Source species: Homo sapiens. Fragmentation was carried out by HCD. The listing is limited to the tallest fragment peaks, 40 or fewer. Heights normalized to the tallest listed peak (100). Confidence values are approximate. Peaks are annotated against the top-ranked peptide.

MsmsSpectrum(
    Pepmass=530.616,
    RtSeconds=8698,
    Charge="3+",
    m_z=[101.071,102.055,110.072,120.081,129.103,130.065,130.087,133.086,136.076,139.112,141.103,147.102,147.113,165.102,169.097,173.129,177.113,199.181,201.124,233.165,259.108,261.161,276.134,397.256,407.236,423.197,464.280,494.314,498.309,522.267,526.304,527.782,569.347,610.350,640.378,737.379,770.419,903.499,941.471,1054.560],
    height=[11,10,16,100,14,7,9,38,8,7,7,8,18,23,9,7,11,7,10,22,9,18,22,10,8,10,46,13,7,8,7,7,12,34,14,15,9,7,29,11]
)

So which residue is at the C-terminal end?
K, that is, lysine.

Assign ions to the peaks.
147.113 [y1 +K], 397.256 [y3 +HL], 498.309 [y4 +T], 569.347 [y5 +A], 640.378 [y6 +A], 941.471 [y9 +GDE], 1054.560 [y10 +I], 527.782 [y10²⁺], 276.134 [b2 +FQ], 423.197 [b3 +F], 129.103 [y1-H2O], 130.087 [y1-NH3], 259.108 [b2-NH3], 233.165 [FL-CO internal], 261.161 [FL internal], 101.071 [immonium Q], 102.055 [immonium E], 110.072 [immonium H], 120.081 [immonium F]

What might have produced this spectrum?
FQFLIGDEAATHLK
Confidence in the match: confident, 99%

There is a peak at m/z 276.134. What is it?
The ion observed at m/z 276.134 is b2. It represents the first 2 residues (FQ), charge 1+.

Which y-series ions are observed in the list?
y1, y3, y4, y5, y6, y9 and y10.

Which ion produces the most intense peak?
m/z 120.081 is assigned as immonium F, that is, the immonium ion of phenylalanine.